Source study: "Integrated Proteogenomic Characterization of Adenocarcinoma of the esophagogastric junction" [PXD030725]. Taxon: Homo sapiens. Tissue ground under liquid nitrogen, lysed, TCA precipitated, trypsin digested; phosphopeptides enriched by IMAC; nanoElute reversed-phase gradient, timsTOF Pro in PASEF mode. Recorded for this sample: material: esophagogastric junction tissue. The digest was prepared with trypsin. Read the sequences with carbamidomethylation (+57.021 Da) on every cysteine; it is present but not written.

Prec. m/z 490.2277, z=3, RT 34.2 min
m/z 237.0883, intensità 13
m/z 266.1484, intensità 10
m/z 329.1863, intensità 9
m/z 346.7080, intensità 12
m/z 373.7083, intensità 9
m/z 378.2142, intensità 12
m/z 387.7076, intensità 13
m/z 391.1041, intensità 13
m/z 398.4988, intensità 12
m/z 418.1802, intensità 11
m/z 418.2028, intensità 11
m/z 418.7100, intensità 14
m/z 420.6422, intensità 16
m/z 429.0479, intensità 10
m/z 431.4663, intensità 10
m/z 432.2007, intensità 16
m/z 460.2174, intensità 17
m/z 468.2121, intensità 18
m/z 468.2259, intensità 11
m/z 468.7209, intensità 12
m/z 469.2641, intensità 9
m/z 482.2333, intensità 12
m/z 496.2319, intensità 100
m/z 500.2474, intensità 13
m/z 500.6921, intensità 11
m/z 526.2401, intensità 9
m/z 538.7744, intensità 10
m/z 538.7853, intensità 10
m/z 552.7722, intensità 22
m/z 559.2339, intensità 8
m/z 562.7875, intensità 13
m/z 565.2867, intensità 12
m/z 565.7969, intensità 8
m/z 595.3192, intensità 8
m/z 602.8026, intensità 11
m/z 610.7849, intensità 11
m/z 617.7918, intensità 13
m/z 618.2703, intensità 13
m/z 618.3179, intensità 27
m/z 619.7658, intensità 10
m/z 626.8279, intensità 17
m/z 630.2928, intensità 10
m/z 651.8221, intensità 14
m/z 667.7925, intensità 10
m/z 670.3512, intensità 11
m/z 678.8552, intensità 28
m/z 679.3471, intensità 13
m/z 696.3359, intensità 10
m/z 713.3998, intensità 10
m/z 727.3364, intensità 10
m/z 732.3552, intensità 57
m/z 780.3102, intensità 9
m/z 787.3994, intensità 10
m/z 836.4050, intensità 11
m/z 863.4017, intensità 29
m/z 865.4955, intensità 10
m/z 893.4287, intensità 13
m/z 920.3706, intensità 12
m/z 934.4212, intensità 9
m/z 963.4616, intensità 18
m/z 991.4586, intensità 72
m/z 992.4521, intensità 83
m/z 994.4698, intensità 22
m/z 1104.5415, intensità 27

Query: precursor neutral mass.
With 1.00728 as the proton mass, (m/z − 1.00728) × 3 = 1467.661 Da.

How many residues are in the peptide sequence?
14 amino acid residues.

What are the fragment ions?
y2 237.0883; b5 618.3179; b7 732.3552; b8 863.4017; b8++ 432.2007; b9 934.4212; b10 991.4586; b10++ 496.2319; b11 1104.5415; b11++ 552.7722; y4-H2O 460.2174; y12-H2O++ 619.7658; b4-H2O 469.2641; a10 963.4616

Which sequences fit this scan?
VLHHMGGMAGLQSM
Confidence: 98%

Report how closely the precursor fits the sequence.
Referenced to the computed m/z of 490.2334, the error is -11.7 ppm.

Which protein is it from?
Signal recognition particle subunit SRP54 (SRP54, P61011), residues 470 to 483.

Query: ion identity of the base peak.
m/z 496.2319 = b10++; the first 10 residues (VLHHMGGMAG), charge 2+.